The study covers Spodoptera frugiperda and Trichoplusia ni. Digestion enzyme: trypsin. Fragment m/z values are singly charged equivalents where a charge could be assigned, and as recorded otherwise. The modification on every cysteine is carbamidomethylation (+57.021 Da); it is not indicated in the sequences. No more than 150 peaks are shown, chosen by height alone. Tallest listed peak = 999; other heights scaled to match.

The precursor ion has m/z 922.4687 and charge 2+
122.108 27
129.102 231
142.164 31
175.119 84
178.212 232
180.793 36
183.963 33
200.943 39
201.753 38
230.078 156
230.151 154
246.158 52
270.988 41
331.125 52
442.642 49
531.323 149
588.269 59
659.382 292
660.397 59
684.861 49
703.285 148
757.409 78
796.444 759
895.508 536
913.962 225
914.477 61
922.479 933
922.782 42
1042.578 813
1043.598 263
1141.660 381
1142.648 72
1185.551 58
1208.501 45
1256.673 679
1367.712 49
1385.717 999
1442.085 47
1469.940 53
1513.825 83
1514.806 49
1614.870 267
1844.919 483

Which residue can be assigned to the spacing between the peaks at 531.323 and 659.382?
The gap comes to 128.059. The residue that fits is glutamine (Q), residue mass 128.059.

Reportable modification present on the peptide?
No modification to report.

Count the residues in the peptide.
Length: 16 residues.

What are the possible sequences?
NDTKEDVFVHQTAIAR
Match probability: 0.99

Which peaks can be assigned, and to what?
| m/z | ion |
|---|---|
| 1385.717 | y12 |
| 1042.578 | y9 |
| 796.444 | y7 |
| 1256.673 | y11 |
| 895.508 | y8 |
| 1141.660 | y10 |
| 659.382 | y6 |
| 1614.870 | y14 |
| 913.962 | precursor-NH3(2+) |
| 230.078 | b2 |
| 230.151 | int. TK |
| 531.323 | y5 |
| 703.285 | b6 |
| 175.119 | y1 |
| 1513.825 | y13 |
| 757.409 | y13(2+) |
| 588.269 | b5 |
| 1185.551 | b10 |
| 331.125 | b3 |
| 246.158 | y2 |
| 684.861 | y12-NH3(2+) |
| 1367.712 | y12-H2O |

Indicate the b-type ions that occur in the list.
b2, b3, b5, b6 and b10.

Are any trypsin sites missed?
Missed cleavages: 1; C-terminal to K4.

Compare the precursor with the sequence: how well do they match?
The computed m/z is 922.4685; the error is therefore +0.2 ppm.